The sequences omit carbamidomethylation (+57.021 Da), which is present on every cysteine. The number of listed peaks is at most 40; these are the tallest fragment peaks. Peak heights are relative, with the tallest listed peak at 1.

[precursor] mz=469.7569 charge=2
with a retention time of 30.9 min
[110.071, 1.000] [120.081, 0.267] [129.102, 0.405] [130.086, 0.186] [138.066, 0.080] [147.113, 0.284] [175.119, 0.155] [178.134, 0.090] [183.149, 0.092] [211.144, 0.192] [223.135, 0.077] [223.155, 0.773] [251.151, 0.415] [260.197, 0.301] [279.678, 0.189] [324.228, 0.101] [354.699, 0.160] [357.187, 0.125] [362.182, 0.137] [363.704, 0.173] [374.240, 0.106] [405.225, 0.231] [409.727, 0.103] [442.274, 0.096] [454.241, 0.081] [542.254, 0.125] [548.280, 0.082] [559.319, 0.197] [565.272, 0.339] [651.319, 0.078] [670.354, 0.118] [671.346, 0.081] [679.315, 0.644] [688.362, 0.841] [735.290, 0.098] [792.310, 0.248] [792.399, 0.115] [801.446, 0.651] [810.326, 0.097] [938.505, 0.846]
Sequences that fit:
1. HIEGQNLK (confident)
PTMs: none
Chemical formula: C40H67N13O13
Monoisotopic mass: 937.4981 Da
Precursor error: +1.2 ppm
Share of listed intensity explained: 72%
Backbone bonds with an ion: 6 of 7
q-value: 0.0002
Precursor neutral mass: 937.499 Da
Assignments: 110.07: immonium H | 129.10: y1-H2O | 130.09: y1-NH3 | 147.11: y1 | 223.16: a2 | 251.15: b2 | 260.20: y2 | 362.18: b3-H2O | 374.24: y3 | 559.32: y5 | 565.27: b5 | 651.32: a6 | 670.35: y6-H2O | 679.32: b6 | 688.36: y6 | 792.40: b7 | 801.45: y7 | 938.51: prec

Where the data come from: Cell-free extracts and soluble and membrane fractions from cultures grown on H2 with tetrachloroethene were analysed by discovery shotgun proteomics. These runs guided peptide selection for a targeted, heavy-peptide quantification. Digestion enzyme: trypsin. The mass spectrometer used for acquisition was Orbitrap Exploris 480.